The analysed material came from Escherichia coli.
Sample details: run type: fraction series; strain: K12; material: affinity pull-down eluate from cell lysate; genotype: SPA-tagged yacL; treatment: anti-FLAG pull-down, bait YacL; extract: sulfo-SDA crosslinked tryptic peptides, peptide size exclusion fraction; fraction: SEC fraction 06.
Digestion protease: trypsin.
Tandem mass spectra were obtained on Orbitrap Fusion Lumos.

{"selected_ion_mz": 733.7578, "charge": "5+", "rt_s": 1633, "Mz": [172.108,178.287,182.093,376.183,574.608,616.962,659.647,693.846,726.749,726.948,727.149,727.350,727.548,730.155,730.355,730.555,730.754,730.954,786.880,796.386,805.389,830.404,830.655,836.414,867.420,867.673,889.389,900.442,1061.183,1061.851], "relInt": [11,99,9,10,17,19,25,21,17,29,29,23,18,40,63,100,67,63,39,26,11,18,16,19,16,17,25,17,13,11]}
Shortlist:
- QAFHDASFMLRPAHQQQVADILRDPEASENDK: 90%
Mods: none
Formula: C157H242N48O52S
Calculated monoisotopic mass: 3663.7488 Da
Precursor error: +1.0 ppm
Share of listed intensity explained: 60%
Bond coverage: 8 of 31
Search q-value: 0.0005
Residues the ladder does not order: Q1-H4, D5-H14, A19-D20, I21-D24, P25-E29, N30-K32
Fragment ions:
172.108 a2
182.093 b2-H2O
376.183 y3
693.846 y12++
730.155 parent-H2O^5
730.355 parent-NH3^5
730.555 parent-NH3^5 isotope
730.754 parent-NH3^5 2nd isotope
730.954 parent-NH3^5 3rd isotope
786.880 y14++
796.386 b14-H2O++
805.389 b14++
836.414 y15++
889.389 y8
900.442 y16++
1061.183 y28+++